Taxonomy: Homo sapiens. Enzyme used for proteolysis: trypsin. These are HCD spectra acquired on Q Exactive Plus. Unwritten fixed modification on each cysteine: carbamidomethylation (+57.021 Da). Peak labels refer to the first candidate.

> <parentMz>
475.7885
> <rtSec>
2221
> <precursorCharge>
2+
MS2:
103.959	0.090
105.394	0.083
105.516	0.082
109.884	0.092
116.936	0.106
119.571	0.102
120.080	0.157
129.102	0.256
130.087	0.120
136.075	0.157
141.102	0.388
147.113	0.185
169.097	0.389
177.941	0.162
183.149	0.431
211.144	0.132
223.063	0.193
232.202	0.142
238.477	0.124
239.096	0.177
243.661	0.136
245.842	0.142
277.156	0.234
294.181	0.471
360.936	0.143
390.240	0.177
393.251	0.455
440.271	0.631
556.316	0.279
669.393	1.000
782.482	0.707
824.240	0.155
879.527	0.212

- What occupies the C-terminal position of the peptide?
  K, lysine.

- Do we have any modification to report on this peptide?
  No.

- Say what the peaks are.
  669.393 [y5+], 782.482 [y6+], 440.271 [y7++], 294.181 [y2+], 393.251 [y3+], 183.149 [internal PI-CO], 169.097 [b2+], 141.102 [a2+], 556.316 [y4+], 129.102 [y1-H2O+], 277.156 [y2-NH3+], 879.527 [y7+], 147.113 [y1+], 390.240 [internal ILY], 136.075 [Y immonium], 120.080 [F immonium], 211.144 [internal PI], 130.087 [y1-NH3+]

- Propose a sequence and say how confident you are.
  APILYVFK
Posterior probability: 99%

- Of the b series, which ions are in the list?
  b2.

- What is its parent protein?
  Alpha-aminoadipic semialdehyde dehydrogenase (ALDH7A1, P49419), residues 430 to 437.

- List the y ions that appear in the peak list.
  y1, y2, y3, y4, y5, y6 and y7.

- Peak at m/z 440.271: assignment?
  The peak at m/z 440.271 is assigned to y7++, which represents the last 7 residues (PILYVFK), charge 2+.